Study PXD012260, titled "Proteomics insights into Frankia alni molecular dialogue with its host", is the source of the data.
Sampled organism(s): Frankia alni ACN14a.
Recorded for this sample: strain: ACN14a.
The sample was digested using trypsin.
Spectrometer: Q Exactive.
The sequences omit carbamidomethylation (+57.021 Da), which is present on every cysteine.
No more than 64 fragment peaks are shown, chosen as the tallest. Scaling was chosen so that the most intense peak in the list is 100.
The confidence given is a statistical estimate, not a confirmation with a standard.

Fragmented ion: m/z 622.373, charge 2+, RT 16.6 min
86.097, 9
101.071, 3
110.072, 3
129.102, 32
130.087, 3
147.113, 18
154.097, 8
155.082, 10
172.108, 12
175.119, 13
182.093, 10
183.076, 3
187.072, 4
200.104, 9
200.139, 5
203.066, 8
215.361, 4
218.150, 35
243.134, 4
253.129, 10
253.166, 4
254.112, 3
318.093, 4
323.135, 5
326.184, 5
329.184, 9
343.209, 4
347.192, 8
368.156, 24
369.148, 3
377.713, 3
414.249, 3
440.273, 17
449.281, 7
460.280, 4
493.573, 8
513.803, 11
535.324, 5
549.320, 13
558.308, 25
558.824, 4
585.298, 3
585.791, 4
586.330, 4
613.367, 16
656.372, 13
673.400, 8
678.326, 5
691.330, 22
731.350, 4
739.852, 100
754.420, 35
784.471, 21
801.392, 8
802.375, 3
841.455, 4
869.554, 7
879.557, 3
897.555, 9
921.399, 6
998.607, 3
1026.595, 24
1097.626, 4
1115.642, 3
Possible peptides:
  LRESVAKLEAK 99%
Modifications: none
Chemical formula: C54H98N16O17
Calculated mass: 1242.7296 Da
Source protein: ATPase involved in DNA repair (FRAAL0957, Q0RS42)
Taxon: Frankia alni
Measured neutral mass: 1242.731 Da
Order not shown by the fragments: L1-A6
Peak identities: y1 (147.11), y2 (218.15), y3 (347.19), y4 (460.28), b6 (656.37), b7 (784.47), b8 (897.56), b8 2+ (449.28), b9 (1026.60), b9 2+ (513.80), b10 (1097.63), b10 2+ (549.32), y1-H2O (129.10), y1-NH3 (130.09), y2-H2O (200.14), y3-H2O (329.18), y8-H2O 2+ (414.25), b2-NH3 (253.17), b8-H2O 2+ (440.27), a8 (869.55), a9 (998.61), prec-H2O 2+ (613.37), Imm-L/I (86.10)